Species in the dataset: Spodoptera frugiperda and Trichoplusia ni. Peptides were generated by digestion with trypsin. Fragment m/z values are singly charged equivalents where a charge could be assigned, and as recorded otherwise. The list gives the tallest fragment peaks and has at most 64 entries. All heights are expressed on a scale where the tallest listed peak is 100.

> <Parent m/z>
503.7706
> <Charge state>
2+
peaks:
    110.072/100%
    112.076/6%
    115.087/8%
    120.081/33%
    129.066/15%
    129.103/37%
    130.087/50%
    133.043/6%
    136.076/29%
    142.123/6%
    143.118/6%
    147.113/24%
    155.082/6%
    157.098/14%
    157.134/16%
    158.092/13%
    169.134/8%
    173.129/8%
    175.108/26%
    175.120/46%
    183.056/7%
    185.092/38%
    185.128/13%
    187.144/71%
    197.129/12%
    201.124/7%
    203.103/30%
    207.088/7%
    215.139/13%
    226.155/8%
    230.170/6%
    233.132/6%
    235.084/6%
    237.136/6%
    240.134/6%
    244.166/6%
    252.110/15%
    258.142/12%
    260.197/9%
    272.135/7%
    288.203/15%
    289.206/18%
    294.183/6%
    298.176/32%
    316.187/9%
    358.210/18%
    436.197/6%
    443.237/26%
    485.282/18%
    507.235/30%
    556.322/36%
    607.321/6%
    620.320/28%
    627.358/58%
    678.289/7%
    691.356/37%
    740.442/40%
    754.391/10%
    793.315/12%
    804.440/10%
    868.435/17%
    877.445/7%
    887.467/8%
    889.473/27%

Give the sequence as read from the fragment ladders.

The uncharged mass of the precursor at m/z 503.7706 (2+) is 1005.527 Da.

Beginning at water plus a proton (19.018), read the y ions from the C-terminus:
y1 175.120: +156.102 = R
y3 436.197: +261.077 = a gap that could be C(+57.02) + T, or M(+15.99) + N
y4 507.235: +71.038 = A
y5 620.320: +113.085 = L/I
y6 691.356: +71.036 = A
y7 804.440: +113.084 = L/I
From the last y ion to the whole peptide (MH+): 202.09 = a gap that could be A + M, or T + T

The b-ion series, read from the N-terminus, with a start of 1.007 (one proton):
b2 203.103: +202.096 = a gap that could be A + M, or T + T
b3 316.187: +113.084 = L/I

These singly charged ions give only part of the sequence: <202.096>LALA<261.077>R. L = Leu or Ile.

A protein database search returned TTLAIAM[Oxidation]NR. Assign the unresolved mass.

TT accounts for the 202.096 gap (calc. 202.095).
M[Oxidation]N accounts for the 261.077 gap (calc. 261.078).
Peptide mass: 1005.528 Da (calculated).

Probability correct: 0.99
Identified fragments:
mz,ion
627.358,y6-CH4SO
175.120,y1
740.442,y7-CH4SO
185.092,b2-H2O
691.356,y6
556.322,y5-CH4SO
298.176,b3-H2O
203.103,b2
507.235,y4
620.320,y5
443.237,y4-CH4SO
175.108,a2
158.092,y1-NH3
804.440,y7
316.187,b3
272.135,y2-NH3
436.197,y3